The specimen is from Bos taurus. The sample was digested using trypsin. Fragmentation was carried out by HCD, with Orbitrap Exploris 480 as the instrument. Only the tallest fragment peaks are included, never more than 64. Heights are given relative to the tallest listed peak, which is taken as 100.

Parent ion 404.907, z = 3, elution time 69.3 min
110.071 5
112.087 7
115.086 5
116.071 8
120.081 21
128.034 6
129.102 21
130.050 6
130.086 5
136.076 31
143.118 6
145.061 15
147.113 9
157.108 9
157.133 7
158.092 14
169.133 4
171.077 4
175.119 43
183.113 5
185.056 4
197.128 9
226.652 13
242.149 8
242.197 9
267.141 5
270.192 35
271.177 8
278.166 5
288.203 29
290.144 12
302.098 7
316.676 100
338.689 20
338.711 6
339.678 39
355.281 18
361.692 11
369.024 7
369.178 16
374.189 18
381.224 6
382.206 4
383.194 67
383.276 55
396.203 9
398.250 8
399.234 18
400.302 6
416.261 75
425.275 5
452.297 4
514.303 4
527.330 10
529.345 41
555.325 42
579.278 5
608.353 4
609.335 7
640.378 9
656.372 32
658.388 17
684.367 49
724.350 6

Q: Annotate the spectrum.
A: 112.087 imm. R-NH3 | 157.108 y1-H2O | 158.092 y1-NH3 | 175.119 y1 | 242.149 int(LQ) | 242.197 a2 | 270.192 b2 | 271.177 y2-NH3 | 278.166 b4(2+) | 288.203 y2 | 302.098 int(D[Carbamidomethyl]E) | 355.281 a3 | 383.276 b3 | 398.250 y3-H2O | 416.261 y3 | 527.330 a4 | 529.345 y4 | 555.325 b4 | 640.378 y5-H2O | 656.372 a5 | 658.388 y5 | 684.367 b5

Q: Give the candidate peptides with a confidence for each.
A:
1) RLLD[Carbamidomethyl]ELQLR (confidence 85%)

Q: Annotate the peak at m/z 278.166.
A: You are looking at b4(2+) at m/z 278.166, which corresponds to the first 4 residues (RLLD), charge 2+.

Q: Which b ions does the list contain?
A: b2, b3, b4 and b5.

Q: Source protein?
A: Rod outer segment membrane protein 1 (ROM1, P52205), residues 157 to 165.